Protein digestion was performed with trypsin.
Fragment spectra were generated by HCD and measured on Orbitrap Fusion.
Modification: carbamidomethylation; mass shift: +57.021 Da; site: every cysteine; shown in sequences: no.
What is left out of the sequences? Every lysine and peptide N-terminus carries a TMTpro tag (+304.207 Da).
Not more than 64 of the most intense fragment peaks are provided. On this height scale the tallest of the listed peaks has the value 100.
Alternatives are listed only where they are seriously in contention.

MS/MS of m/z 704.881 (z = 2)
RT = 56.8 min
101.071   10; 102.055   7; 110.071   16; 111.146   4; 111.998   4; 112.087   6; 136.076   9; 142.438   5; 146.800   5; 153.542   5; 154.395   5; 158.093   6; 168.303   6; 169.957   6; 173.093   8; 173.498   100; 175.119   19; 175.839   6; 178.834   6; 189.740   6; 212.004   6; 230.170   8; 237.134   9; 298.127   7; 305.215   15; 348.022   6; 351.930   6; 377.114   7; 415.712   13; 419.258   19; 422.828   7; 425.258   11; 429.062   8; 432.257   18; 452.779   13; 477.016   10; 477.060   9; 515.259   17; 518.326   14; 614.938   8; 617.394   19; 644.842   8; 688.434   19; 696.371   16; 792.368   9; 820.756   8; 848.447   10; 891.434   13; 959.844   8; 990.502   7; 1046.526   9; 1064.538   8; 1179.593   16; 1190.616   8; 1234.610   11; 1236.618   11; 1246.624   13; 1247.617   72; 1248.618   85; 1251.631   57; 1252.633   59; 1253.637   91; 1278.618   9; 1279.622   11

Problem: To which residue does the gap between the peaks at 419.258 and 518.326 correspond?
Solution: A difference of 99.068 is observed; it matches valine (V), residue mass 99.068.

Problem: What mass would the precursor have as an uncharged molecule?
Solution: The m/z less the proton mass (1.00728), all multiplied by 2, is 1407.747 Da.

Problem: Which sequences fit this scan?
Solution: NVVACESIGR [99%]

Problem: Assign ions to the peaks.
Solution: y1 (175.119); y4 (432.257); y7 (792.368); y8 (891.434); y9 (990.502); b1 (419.258); b2 (518.326); b3 (617.394); b4 (688.434); b7 (1064.538); y1-17 (158.093); b7-18 (1046.526); precursor-17^2 (696.371); immonium E (102.055); immonium R-17 (112.087); tag ion (305.215)

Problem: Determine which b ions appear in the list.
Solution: b1, b2, b3, b4 and b7.

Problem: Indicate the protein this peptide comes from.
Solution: Large ribosomal subunit protein uL18m (Mrpl18, Q9CQL5), residues 121 to 130.

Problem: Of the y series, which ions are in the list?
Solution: y1, y4, y7, y8 and y9.